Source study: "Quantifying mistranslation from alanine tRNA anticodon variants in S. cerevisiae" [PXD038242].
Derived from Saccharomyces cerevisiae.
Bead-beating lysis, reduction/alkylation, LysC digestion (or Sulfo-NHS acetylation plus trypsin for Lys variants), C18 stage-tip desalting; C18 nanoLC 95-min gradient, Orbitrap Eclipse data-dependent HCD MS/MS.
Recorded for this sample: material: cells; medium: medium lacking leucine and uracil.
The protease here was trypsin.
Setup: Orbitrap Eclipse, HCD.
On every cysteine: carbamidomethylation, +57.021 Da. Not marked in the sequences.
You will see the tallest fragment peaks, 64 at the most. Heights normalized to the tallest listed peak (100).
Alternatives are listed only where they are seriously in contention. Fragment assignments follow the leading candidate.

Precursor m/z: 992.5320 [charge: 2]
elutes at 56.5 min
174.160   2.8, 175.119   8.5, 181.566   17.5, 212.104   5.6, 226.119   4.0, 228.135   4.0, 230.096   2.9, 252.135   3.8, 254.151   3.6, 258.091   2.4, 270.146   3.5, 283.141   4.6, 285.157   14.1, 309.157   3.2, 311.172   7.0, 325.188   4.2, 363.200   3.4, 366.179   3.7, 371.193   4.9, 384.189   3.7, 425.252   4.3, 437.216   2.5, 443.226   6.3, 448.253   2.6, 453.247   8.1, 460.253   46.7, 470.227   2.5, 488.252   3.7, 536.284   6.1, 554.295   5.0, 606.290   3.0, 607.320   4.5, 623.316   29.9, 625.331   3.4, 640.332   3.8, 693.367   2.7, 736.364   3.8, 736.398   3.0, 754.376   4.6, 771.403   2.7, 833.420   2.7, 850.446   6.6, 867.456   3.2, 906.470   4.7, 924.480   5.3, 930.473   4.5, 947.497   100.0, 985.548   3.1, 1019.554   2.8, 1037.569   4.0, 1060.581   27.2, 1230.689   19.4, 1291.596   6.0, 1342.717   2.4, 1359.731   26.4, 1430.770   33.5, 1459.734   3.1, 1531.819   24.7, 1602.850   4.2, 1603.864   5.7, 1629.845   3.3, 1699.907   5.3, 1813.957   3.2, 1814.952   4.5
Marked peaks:
175.119	y1
363.200	y3
460.253	y4
623.316	y5
736.398	y6
850.446	y7
947.497	y8
1060.581	y9
1230.689	y10
1359.731	y11
1430.770	y12
1531.819	y13
1602.850	y14
1699.907	y15
1813.957	y17
228.135	b2
285.157	b3
453.247	b5
554.295	b6
625.331	b7
754.376	b8
924.480	b9
1037.569	b10
443.226	y4-NH3
606.290	y5-NH3
833.420	y7-NH3
930.473	y8-NH3
536.284	b6-H2O
607.320	b7-H2O
736.364	b8-H2O
906.470	b9-H2O
1019.554	b10-H2O
1603.864	b15-H2O
425.252	a5
212.104	int PN
226.119	int GPA
252.135	int PAT-H2O
270.146	int PAT
283.141	int GGPA
325.188	int LPN
371.193	int AEK(ac)
470.227	int PATAE
488.252	int PNIY
640.332	int PATAEK(ac)
1814.952	y17 isotope
Peptide call: K(ac)GGPATAEK(ac)LPNIYPSTR - 85%
PTMs: acetylation on K1 and acetylation on K9
Monoisotopic mass: 1983.0425 Da
Explained intensity: 86%
Bonds covered: 16 of 17
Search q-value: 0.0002
Protein: 26S proteasome regulatory subunit 4 homolog (RPT2, P40327)
Protein's organism: Saccharomyces cerevisiae